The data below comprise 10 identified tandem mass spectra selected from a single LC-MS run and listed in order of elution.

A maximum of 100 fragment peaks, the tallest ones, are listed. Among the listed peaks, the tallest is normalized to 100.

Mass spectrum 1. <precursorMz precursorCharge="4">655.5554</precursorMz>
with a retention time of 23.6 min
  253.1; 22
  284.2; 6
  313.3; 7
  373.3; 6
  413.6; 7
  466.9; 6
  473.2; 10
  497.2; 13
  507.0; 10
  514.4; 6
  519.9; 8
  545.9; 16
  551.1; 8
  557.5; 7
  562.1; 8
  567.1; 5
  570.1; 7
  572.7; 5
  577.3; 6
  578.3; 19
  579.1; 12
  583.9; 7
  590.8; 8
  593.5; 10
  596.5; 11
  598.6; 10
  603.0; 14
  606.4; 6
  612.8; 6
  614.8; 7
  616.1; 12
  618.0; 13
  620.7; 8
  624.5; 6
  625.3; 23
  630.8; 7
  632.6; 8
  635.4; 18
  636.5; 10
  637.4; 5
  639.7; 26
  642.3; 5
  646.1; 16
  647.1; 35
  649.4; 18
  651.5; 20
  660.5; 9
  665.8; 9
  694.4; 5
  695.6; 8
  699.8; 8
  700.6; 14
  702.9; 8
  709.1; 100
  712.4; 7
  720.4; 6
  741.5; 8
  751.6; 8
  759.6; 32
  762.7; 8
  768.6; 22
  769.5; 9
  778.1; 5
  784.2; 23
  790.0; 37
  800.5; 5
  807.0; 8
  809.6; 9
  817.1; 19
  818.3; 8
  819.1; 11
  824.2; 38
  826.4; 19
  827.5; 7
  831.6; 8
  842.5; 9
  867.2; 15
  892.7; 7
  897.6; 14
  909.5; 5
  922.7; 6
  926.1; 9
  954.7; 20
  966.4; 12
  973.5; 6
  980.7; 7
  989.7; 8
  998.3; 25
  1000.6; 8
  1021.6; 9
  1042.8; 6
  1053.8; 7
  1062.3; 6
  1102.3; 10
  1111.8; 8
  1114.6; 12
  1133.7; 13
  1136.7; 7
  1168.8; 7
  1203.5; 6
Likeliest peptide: HDPFQSGGM[Oxidation]ETPSHDRVEAGAIHK
Confidence: 0.99
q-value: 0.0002
Measured neutral mass: 2618.192 Da
Order taken from the database: H1-D2, P3-F4, S13-D15, R16-I22, H23-K24
Matched peaks:
253.1  b2
284.2  y2
313.3  b5^2
473.2  y13^3
497.2  b4
618.0  y17^3
625.3  b5
660.5  y12^2
709.1  y13^2
712.4  b6
759.6  y14^2
790.0  y22^3
824.2  y15^2
826.4  b8
827.5  b8 iso1
897.6  y16^2
926.1  y17^2
954.7  y18^2
973.5  b9
980.7  y9
998.3  y19^2
1203.5  b11

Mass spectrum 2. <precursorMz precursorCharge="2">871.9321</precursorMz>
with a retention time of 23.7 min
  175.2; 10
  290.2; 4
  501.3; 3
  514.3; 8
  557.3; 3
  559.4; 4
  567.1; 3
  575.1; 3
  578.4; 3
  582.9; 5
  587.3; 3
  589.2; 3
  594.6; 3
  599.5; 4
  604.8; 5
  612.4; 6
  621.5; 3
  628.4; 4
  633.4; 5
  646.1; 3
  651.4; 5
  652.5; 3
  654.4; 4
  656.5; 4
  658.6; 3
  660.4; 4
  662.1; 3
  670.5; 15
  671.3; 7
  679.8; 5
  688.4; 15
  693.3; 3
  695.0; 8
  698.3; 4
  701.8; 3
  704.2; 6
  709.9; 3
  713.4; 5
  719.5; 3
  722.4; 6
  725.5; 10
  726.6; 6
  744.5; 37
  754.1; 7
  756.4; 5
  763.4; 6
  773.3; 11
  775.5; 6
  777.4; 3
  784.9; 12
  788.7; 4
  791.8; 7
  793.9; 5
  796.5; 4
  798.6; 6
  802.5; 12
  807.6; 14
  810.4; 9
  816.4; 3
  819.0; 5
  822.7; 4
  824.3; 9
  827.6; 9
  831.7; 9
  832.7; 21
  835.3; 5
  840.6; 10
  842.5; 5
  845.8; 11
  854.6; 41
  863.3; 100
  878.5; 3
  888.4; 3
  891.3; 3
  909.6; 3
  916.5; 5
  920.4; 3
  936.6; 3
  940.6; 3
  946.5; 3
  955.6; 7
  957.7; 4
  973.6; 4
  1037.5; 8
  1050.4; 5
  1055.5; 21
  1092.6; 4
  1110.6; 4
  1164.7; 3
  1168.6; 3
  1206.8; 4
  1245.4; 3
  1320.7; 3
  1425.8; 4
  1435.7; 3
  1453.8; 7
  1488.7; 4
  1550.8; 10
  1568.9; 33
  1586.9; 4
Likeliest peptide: EFKNNHGIDLREDR
Confidence: 0.99
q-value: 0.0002
Measured neutral mass: 1741.850 Da
Order taken from the database: F2-N5, R11-E12
Matched peaks:
175.2  y1
290.2  y2
501.3  b4-H2O
557.3  y4-H2O
633.4  b5
688.4  y5
784.9  b13^2
807.6  y13^2
810.4  b7-NH3
827.6  b7
863.3  precursor-H2O^2
916.5  y7
940.6  b8
955.6  y8-H2O
973.6  y8
1037.5  b9-H2O
1055.5  b9
1092.6  y9-H2O
1110.6  y9
1168.6  b10
1320.7  y11-H2O
1425.8  a12
1435.7  b12-H2O
1453.8  b12
1550.8  b13-H2O
1568.9  b13

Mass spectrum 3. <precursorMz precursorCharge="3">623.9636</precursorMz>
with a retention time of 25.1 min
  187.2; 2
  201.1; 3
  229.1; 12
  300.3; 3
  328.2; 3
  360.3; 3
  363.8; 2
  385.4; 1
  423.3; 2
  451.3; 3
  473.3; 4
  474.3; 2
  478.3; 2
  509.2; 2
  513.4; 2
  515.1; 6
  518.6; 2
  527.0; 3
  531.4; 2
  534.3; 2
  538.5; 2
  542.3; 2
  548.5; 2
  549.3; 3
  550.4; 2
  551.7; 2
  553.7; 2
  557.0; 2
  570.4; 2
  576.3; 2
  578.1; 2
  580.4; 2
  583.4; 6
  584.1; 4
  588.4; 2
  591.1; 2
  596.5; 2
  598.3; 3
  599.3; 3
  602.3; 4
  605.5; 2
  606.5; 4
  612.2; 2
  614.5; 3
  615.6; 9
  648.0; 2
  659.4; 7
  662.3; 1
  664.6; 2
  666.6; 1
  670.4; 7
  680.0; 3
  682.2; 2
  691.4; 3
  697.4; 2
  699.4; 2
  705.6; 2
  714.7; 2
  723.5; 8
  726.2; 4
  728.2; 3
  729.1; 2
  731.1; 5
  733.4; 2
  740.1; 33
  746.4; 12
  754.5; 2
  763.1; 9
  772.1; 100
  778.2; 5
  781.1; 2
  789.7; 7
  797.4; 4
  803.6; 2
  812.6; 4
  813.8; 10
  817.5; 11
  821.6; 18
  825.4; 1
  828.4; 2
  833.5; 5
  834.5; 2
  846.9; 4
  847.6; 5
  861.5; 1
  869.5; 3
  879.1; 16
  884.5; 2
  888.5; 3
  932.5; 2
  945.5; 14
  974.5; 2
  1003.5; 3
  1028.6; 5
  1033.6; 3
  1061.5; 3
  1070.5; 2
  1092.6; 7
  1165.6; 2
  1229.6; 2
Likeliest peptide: IDVPSEHM[Oxidation]GAASGEIQGR
Confidence: 0.99
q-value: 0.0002
Measured neutral mass: 1868.869 Da
Order taken from the database: E14-I15, Q16-R18
Matched peaks:
201.1  a2
229.1  b2
300.3  a3
328.2  b3
360.3  y3
602.3  y5
615.6  y12^2
659.4  y6
680.0  y13^2
723.5  y14^2
746.4  y7
763.1  y15-H2O^2
772.1  y15^2
817.5  y8
821.6  y16^2
879.1  y17^2
888.5  y9
945.5  y10
1092.6  y11

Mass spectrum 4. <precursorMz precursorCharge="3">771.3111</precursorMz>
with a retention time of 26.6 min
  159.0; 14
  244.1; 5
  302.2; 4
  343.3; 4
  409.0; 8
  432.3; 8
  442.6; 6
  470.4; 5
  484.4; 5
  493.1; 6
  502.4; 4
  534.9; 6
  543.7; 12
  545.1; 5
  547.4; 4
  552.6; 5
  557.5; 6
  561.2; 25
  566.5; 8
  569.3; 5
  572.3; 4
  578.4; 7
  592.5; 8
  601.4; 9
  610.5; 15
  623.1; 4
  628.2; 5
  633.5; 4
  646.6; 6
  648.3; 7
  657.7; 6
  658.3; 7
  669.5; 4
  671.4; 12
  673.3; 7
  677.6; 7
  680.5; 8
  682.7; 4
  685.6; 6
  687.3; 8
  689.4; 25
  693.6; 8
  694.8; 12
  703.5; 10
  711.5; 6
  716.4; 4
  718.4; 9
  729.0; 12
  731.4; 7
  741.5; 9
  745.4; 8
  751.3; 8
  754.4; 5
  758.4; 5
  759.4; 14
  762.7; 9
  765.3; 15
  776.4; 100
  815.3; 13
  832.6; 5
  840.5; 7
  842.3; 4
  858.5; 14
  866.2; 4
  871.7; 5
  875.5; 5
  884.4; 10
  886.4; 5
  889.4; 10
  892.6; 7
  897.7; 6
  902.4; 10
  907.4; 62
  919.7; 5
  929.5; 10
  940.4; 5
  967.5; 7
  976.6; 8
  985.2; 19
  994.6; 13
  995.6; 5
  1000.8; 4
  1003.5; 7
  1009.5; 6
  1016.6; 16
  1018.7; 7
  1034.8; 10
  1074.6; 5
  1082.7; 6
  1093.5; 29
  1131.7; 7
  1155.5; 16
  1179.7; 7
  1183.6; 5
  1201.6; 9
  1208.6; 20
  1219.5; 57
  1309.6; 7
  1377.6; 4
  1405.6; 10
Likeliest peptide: M[Oxidation]GETHDGASTTDWMSQEQER
Confidence: 0.99
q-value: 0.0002
Measured neutral mass: 2310.911 Da
Order taken from the database: M1-H5, G7-A8, Q18-R20
Matched peaks:
159.0  imm W
432.3  y3
502.4  b10^2
543.7  b11-H2O^2
561.2  y4
572.3  b5
601.4  b12-H2O^2
610.5  b12^2
671.4  y5-H2O
687.3  b6
689.4  y5
703.5  b13^2 or y18^3
758.4  y6-H2O
759.4  y6-NH3
765.3  precursor-H2O^3
776.4  y6
815.3  b8
884.4  b9-H2O
889.4  y7-H2O
902.4  b9
907.4  y7
1003.5  b10
1093.5  y8
1208.6  y9
1219.5  b12
1309.6  y10
1405.6  b13

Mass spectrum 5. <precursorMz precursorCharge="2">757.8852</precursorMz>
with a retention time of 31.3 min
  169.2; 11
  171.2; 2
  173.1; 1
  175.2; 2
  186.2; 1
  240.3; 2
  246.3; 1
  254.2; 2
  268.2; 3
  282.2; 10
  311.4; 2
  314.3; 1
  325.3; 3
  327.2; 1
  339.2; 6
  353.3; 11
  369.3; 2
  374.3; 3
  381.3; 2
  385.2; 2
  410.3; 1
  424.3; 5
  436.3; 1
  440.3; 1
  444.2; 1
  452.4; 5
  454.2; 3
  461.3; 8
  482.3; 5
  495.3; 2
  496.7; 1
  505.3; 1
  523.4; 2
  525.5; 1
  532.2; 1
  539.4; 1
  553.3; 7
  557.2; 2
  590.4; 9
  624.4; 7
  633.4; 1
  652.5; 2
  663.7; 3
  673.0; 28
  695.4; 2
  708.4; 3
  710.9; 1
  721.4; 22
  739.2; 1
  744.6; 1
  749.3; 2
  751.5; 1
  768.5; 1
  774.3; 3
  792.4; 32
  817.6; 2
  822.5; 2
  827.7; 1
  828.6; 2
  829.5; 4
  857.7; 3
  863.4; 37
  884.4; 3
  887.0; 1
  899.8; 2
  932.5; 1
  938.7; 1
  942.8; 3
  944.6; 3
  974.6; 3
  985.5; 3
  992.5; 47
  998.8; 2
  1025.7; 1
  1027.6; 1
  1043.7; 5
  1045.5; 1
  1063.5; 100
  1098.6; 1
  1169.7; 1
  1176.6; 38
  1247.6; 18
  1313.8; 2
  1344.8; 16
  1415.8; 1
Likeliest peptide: VAPAIAEAAMESGAAR
Confidence: 0.99
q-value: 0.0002
Measured neutral mass: 1513.756 Da
Order taken from the database: G13-R16
Matched peaks:
268.2  b3
339.2  b4
374.3  y4
424.3  a5
452.4  b5
461.3  y5
523.4  b6
590.4  y6
652.5  b7
673.0  y14^2
708.4  y15^2
721.4  y7
792.4  y8
863.4  y9
974.6  y10-H2O
992.5  y10
1063.5  y11
1176.6  y12
1247.6  y13
1344.8  y14

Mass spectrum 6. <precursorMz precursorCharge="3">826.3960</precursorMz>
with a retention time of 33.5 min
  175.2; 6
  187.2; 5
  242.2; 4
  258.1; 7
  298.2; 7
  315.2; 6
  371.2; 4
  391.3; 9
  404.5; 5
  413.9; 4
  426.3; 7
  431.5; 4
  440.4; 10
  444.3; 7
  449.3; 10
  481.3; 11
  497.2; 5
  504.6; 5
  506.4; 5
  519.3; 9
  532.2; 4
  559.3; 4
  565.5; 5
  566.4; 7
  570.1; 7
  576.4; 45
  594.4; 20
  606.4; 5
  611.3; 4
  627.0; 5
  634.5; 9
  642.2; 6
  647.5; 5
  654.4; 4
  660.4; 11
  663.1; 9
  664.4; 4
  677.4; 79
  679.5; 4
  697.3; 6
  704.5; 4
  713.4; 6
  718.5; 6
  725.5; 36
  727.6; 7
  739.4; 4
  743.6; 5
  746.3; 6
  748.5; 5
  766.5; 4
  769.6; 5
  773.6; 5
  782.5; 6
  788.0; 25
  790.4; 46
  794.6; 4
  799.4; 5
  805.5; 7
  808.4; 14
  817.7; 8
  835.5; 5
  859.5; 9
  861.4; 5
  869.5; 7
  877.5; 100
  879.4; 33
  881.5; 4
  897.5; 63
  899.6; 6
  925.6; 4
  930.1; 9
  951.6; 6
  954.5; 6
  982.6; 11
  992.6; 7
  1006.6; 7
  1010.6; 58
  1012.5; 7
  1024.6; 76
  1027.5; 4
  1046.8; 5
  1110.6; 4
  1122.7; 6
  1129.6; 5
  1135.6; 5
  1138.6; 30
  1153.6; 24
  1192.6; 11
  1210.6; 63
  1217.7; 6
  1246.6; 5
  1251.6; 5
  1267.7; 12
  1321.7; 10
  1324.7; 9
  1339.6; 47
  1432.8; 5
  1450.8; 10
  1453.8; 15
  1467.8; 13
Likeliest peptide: SQQHLMTAIQEGEFSITGQSER
Confidence: 0.99
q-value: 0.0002
Measured neutral mass: 2476.166 Da
Order taken from the database: S1-H4, T7-A8, S20-E21
Matched peaks:
175.2  y1
391.3  y3
440.4  b8-H2O^2
449.3  b8^2
481.3  b4
519.3  y4
559.3  y5-NH3
576.4  y5
594.4  b5
634.5  b11^2
660.4  y6-NH3
663.1  b12^2
677.4  y6
725.5  b6
790.4  y7
808.4  b7-H2O
859.5  y8-H2O
877.5  y8
879.4  b8-H2O
897.5  b8
951.6  b17^2
982.6  a9
992.6  b9-H2O
1006.6  y9-H2O
1010.6  b9
1024.6  y9
1135.6  y10-H2O
1138.6  b10
1153.6  y10
1192.6  y11-H2O
1210.6  y11
1267.7  b11
1321.7  y12-H2O
1324.7  b12
1339.6  y12
1450.8  y13-NH3
1453.8  b13
1467.8  y13

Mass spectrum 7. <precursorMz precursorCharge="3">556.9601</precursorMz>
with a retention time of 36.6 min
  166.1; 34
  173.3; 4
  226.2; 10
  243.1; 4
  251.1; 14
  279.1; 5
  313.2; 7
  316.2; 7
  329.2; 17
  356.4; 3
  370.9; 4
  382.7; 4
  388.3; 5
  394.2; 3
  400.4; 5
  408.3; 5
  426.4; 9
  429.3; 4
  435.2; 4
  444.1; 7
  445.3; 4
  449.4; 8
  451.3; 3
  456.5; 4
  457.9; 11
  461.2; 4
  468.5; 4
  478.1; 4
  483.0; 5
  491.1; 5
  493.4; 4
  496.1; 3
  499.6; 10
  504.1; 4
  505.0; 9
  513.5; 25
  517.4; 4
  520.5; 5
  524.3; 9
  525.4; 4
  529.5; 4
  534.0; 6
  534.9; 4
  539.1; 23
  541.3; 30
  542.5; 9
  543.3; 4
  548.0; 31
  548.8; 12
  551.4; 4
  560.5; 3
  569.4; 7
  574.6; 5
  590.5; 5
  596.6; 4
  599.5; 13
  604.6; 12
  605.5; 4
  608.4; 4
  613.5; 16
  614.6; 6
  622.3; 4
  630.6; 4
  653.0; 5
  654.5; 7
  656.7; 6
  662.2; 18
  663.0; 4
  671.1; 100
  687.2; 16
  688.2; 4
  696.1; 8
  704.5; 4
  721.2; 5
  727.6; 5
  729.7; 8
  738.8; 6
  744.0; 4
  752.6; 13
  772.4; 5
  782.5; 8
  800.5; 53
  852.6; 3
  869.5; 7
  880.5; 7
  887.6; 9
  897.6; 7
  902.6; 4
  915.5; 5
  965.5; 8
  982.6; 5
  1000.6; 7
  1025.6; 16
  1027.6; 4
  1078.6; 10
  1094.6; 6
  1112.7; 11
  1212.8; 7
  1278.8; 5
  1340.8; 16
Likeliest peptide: KGMKLELPQSIDYF
Confidence: 0.99
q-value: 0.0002
Measured neutral mass: 1667.858 Da
Order taken from the database: K1-E6
Matched peaks:
166.1  y1
329.2  y2
444.1  y3
449.4  b8^2
513.5  b9^2
541.3  b5-NH3
542.5  b5-NH3 iso1
548.0  b10-H2O^2
604.6  b11-H2O^2
613.5  b11^2
662.2  b12-H2O^2
671.1  b12^2
752.6  b13^2
772.4  y6
782.5  b7-H2O
800.5  b7
869.5  y7
897.6  b8
982.6  y8
1025.6  b9
1112.7  b10
1340.8  b12

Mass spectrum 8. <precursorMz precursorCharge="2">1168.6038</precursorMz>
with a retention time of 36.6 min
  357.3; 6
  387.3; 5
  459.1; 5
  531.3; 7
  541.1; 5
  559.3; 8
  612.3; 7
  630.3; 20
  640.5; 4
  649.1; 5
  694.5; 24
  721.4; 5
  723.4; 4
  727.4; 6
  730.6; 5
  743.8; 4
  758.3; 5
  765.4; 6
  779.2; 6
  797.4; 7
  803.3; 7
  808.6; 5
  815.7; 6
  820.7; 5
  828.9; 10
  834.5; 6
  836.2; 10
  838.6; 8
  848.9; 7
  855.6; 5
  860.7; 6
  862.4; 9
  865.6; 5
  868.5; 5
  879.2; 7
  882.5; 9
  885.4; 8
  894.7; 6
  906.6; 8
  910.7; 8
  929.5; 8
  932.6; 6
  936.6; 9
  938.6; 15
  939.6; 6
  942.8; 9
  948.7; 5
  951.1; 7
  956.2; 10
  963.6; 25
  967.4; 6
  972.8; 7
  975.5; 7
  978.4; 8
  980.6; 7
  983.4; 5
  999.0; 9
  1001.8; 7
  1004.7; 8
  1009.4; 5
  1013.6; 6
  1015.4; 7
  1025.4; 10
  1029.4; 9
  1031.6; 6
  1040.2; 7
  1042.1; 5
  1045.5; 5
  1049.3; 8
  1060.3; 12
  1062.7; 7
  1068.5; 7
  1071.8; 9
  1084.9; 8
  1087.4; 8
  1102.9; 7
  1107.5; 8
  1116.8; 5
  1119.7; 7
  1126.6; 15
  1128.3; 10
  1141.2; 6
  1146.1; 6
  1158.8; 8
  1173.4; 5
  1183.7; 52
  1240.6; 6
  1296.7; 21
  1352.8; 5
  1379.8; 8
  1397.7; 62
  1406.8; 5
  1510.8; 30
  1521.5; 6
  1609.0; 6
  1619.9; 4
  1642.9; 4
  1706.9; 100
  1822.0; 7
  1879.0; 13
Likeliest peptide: VKETGDPVITIGYGPDFC[Carbamidomethyl]VLR
Confidence: 0.99
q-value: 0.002
Measured neutral mass: 2335.193 Da
Order taken from the database: V1-E3, P15-D16, F17-C18, L20-R21
Matched peaks:
357.3  b3
387.3  y3
612.3  b6-H2O
630.3  b6
694.5  y5
727.4  b7
808.6  b8-H2O
906.6  y7
939.6  b9
963.6  y8
1025.4  b19^2
1126.6  y9
1183.7  y10
1296.7  y11
1379.8  y12-H2O
1397.7  y12
1510.8  y13
1642.9  b16
1706.9  y15
1822.0  y16
1879.0  y17

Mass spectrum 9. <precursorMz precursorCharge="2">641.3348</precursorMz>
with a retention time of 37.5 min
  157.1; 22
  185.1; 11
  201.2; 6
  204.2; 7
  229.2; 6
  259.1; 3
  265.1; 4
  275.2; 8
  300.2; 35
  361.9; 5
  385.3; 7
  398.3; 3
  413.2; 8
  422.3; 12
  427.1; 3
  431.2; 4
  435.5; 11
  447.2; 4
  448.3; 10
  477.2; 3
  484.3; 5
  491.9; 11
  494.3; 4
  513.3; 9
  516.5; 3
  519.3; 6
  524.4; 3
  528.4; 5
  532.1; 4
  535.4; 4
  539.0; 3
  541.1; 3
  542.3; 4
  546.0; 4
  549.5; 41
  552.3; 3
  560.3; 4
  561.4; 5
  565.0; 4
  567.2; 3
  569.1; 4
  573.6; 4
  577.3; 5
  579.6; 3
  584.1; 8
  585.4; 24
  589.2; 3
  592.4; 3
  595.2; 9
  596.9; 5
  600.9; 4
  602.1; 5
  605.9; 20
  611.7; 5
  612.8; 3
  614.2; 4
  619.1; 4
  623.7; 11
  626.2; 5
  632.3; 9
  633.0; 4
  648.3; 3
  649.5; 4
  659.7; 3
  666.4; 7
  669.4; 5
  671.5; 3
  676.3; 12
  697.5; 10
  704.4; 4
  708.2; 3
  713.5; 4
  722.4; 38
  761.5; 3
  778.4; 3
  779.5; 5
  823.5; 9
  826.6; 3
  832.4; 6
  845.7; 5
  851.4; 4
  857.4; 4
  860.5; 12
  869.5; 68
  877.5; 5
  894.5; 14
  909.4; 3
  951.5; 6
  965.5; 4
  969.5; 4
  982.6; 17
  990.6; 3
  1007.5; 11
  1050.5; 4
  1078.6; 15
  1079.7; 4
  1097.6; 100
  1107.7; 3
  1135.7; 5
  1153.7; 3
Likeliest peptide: AIDIFHYFAGK
Confidence: 0.99
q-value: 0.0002
Measured neutral mass: 1280.655 Da
Order taken from the database: none
Matched peaks:
157.1  a2
185.1  b2
204.2  y2
275.2  y3
300.2  b3
385.3  a4
422.3  y4
435.5  y7^2
491.9  y8^2
542.3  b5-H2O
549.5  y9^2
560.3  b5
585.4  y5
605.9  y10^2
632.3  precursor-H2O^2
669.4  a6
697.5  b6
704.4  y6-H2O
722.4  y6
860.5  b7
869.5  y7
982.6  y8
1007.5  b8
1078.6  b9
1079.7  b9 iso1
1097.6  y9
1135.7  b10

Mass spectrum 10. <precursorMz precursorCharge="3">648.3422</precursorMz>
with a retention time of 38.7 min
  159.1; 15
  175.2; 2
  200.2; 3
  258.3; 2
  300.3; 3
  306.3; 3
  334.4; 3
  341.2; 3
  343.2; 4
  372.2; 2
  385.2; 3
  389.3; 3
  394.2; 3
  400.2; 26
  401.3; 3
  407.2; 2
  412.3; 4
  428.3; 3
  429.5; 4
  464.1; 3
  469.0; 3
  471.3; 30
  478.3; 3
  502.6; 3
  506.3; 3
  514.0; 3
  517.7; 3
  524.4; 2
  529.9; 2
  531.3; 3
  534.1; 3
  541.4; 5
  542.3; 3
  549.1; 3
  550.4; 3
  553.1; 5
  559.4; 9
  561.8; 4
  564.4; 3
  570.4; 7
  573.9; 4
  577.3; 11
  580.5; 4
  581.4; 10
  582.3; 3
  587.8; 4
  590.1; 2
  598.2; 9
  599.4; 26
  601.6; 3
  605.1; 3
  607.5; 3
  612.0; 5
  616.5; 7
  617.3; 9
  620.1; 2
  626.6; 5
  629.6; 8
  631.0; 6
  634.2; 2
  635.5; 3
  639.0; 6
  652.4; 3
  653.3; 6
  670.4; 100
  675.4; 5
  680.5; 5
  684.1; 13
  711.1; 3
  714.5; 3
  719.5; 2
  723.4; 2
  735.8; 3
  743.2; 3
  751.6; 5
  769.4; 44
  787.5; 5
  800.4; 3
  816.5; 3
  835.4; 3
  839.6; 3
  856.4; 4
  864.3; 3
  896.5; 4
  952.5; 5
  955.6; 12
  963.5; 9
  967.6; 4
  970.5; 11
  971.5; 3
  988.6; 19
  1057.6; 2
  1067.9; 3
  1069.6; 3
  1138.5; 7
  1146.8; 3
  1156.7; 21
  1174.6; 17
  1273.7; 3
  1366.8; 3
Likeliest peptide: LGSTFAPLSNWVAQAGPAR
Confidence: 0.99
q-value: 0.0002
Measured neutral mass: 1942.005 Da
Order taken from the database: L1-S3, T4-F5, P17-A18
Matched peaks:
159.1  imm W
175.2  y1
258.3  b3
341.2  b4-H2O
343.2  y3
400.2  y4
401.3  y4 iso1
471.3  y5
506.3  b5
559.4  b6-H2O
577.3  b6
581.4  y6-H2O
599.4  y6
635.5  y12^2
652.4  y7-H2O
653.3  y7-NH3
670.4  y7
684.1  y13^2
719.5  y14^2
769.4  y8
787.5  b8
955.6  y9
970.5  b10-H2O
971.5  b10-H2O iso1
988.6  b10
1069.6  y10
1156.7  y11
1174.6  b11
1273.7  b12
1366.8  y13

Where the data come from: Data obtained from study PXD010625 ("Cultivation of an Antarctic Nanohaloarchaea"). The sample: run type: fraction series; organism: Candidatus Nanohaloarchaeum antarcticus with Halorubrum lacusprofundi (enrichment co-culture); material: cells (whole cell protein extract); extract: SDS-PAGE gel slice, in-gel trypsin digest; fraction: gel slice 95-175 kDa. Proteins were digested with trypsin. Instrument | Orbitrap Fusion Lumos. Fragment m/z values are accurate only to about 0.5.